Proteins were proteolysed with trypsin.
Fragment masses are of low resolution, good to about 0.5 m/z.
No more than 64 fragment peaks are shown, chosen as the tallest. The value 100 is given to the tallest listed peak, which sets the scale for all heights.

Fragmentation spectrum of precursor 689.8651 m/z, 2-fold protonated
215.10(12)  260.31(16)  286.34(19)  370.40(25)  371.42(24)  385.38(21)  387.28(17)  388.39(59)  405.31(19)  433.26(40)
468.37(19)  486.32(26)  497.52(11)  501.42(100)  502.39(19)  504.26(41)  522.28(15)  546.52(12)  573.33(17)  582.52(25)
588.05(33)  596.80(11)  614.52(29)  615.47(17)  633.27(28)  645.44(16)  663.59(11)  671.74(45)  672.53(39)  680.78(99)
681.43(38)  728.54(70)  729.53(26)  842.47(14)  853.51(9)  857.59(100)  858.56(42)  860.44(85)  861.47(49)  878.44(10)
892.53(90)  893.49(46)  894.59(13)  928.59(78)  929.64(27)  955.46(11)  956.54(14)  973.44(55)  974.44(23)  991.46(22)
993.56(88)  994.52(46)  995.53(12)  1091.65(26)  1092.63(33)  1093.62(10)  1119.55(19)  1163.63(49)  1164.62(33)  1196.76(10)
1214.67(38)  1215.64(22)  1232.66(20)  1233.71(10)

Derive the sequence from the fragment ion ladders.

The uncharged mass of the precursor at m/z 689.8651 (2+) is 1377.716 Da.

The y series is read from the C-terminus and starts from water plus a proton (19.018):
y2 260.31: +241.29 = a mass that would fit K/Q + L/I
y3 388.39: +128.08 = K/Q
y4 501.42: +113.03 = L/I
y5 614.52: +113.10 = L/I
y6 728.54: +114.02 = N
y7 857.59: +129.05 = E
y8 928.59: +71.00 = A
y9 1091.65: +163.06 = Y
Last y ion to whole peptide (MH+): 287.07 = a mass that would fit M + R, or T + W

The b ladder begins at 1.007 (a proton) and is read from the N-terminus:
b(n) 522.28: +521.27 = an unassigned stretch
b(n) 878.44: +356.16 = an unassigned stretch
b(n) 991.46: +113.02 = L/I
b(n) 1119.55: +128.09 = K/Q
b(n) 1232.66: +113.11 = L/I
Last b -> MH+ - H2O (whole peptide): 128.05 = K/Q

Reading, N- to C-terminus: (287.07 Da)YAENLL(K/Q)L(K/Q) (unresolved stretches are given as masses). Leu and Ile weigh the same, so both are written L.

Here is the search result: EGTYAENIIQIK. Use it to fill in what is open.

EGT weighs 287.112, for the gap of 287.07.
Whole peptide: calculated 1377.714 Da, measured 1377.716.

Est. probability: 99%
Interpreted peaks: 260.31 -> y2, 370.40 -> y3-18, 388.39 -> y3, 433.26 -> b4-18, 501.42 -> y4, 502.39 -> y4 isotope, 504.26 -> b5-18, 522.28 -> b5, 546.52 -> y9(2+), 614.52 -> y5, 633.27 -> b6-18, 680.78 -> prec-18(2+), 728.54 -> y6, 729.53 -> y6 isotope, 857.59 -> y7, 858.56 -> y7 isotope, 860.44 -> b8-18, 861.47 -> b8-18 isotope, 878.44 -> b8, 928.59 -> y8, 929.64 -> y8 isotope, 991.46 -> b9, 1091.65 -> y9, 1119.55 -> b10, 1214.67 -> b11-18, 1232.66 -> b11, 1233.71 -> b11 isotope